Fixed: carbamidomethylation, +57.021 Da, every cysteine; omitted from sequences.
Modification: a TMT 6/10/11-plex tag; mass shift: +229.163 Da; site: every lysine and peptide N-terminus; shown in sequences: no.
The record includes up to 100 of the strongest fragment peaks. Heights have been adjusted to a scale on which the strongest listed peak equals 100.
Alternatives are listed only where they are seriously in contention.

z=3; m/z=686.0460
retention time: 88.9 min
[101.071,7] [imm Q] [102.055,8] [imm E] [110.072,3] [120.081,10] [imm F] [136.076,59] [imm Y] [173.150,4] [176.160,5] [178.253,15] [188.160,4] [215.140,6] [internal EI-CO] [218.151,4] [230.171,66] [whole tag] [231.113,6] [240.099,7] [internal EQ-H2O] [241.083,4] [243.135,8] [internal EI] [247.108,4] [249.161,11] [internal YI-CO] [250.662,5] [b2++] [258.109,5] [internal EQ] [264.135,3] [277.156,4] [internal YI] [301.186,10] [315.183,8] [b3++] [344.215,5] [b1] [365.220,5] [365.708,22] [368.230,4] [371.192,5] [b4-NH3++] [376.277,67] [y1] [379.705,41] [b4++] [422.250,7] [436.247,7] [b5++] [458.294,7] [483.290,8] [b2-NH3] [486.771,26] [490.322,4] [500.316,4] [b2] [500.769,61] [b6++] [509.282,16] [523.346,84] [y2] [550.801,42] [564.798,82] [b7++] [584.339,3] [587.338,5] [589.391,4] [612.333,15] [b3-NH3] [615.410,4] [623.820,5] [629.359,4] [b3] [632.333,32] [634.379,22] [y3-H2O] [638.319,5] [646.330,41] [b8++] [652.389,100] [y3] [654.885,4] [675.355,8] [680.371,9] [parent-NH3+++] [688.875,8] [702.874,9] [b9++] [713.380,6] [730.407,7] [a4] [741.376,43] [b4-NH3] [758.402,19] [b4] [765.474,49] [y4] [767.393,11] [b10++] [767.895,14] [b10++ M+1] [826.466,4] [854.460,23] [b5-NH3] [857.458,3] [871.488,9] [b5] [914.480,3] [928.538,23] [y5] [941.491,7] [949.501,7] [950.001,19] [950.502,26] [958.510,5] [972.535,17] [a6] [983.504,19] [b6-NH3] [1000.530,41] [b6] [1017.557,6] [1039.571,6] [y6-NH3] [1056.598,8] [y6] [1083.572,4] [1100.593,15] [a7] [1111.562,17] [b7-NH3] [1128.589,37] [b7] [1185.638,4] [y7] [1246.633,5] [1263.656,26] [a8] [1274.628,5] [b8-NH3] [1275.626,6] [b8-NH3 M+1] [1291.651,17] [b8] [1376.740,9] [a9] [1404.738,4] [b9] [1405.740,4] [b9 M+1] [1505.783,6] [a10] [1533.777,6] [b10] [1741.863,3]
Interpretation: NREEIEQYIEFK
Estimated confidence: 99%
Mods: only the fixed ones; Molecular formula: C87[13C]8H148N20[15N]2O28; Mass error: +5.8 ppm; Share of listed intensity explained: 76%; Organism: Desulfitobacterium hafniense; Order not fixed by the main ion series: none

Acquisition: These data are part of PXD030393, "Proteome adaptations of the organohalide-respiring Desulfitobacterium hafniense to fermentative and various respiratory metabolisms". The sample was sourced from Desulfitobacterium hafniense DCB-2. The sample: strain: DCB-2; material: cells; extract: OFF-Gel peptide fraction; fraction: 02. Protease used: trypsin. Peptides were fragmented with HCD and the spectra were recorded on Orbitrap Fusion Lumos.